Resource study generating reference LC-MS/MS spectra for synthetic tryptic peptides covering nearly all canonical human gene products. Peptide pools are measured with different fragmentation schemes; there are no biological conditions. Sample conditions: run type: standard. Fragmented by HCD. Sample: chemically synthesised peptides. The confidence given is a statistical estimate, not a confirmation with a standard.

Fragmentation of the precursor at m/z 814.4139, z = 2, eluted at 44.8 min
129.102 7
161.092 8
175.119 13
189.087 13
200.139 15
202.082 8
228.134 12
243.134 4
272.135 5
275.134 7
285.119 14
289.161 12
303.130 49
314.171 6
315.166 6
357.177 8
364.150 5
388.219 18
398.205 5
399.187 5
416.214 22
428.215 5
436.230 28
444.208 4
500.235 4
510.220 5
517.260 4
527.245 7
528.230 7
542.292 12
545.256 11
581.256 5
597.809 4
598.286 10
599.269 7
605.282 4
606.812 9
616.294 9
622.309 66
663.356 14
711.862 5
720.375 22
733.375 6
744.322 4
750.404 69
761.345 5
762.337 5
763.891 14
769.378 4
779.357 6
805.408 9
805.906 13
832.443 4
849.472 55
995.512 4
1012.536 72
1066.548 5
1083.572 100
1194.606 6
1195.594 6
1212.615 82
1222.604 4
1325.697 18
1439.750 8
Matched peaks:
* 161.092 = a2
* 175.119 = y1
* 189.087 = b2
* 200.139 = NL-CO internal
* 202.082 = SN internal
* 228.134 = NL internal
* 243.134 = LE internal
* 272.135 = y2-NH3
* 275.134 = a3
* 285.119 = b3-H2O
* 289.161 = y2
* 303.130 = b3
* 314.171 = LEA internal
* 315.166 = SNL internal
* 357.177 = NLE internal
* 364.150 = EAY internal
* 388.219 = a4
* 398.205 = b4-H2O
* 399.187 = b4-NH3
* 416.214 = b4
* 428.215 = NLEA internal
* 436.230 = y3
* 444.208 = SNLE internal
* 517.260 = a5
* 527.245 = b5-H2O
* 528.230 = b5-NH3
* 542.292 = y8^2
* 545.256 = b5
* 597.809 = y9-H2O^2
* 598.286 = b6-H2O
* 599.269 = b6-NH3
* 605.282 = y4-NH3
* 606.812 = y9^2
* 616.294 = b6
* 622.309 = y4
* 663.356 = y10^2
* 711.862 = y11-NH3^2
* 720.375 = y11^2
* 733.375 = y5-NH3
* 750.404 = y5
* 761.345 = b7-H2O
* 762.337 = b7-NH3
* 763.891 = y12^2
* 779.357 = b7
* 805.408 = precursor-H2O^2
* 805.906 = precursor-NH3^2
* 832.443 = y6-NH3
* 849.472 = y6
* 995.512 = y7-NH3
* 1012.536 = y7
* 1066.548 = y8-NH3
* 1083.572 = y8
* 1194.606 = y9-H2O
* 1195.594 = y9-NH3
* 1212.615 = y9
* 1325.697 = y10
* 1439.750 = y11
ID: TSNLEAYVKWFNR, probability 99%
Formula: C75H110N20O21
Error: -1.3 ppm
Intensity explained: 97%
Bond coverage: 12 of 12
Observed mass: 1626.813 Da
Residues whose order the peaks leave open: none